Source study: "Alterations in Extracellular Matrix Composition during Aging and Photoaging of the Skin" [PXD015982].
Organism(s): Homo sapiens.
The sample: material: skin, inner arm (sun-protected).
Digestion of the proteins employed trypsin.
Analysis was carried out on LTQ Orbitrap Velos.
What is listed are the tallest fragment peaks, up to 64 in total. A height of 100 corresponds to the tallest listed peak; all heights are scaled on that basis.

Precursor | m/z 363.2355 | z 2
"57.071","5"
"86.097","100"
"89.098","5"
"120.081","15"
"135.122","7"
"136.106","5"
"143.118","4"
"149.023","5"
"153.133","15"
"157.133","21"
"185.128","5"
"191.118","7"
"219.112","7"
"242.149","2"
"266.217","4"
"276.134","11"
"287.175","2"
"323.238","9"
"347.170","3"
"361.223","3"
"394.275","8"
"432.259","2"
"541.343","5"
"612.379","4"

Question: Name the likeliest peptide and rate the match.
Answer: IAAGIFK(+6)
Certainty: probable
Not ruled out: none close

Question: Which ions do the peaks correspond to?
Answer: 86.097 is imm. L/I, 120.081 is imm. F, 135.122 is y1-H2O, 136.106 is y1-NH3, 153.133 is y1, 157.133 is a2, 185.128 is b2, 242.149 is AGI internal, 541.343 is y5, 612.379 is y6

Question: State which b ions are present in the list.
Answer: b2.

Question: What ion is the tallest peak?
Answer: m/z 86.097: imm. L/I, the immonium ion of leucine or isoleucine.

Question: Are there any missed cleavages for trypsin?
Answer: It has none.

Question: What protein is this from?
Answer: BRO1 domain-containing protein BROX (BROX, Q5VW32), residues 149 to 155.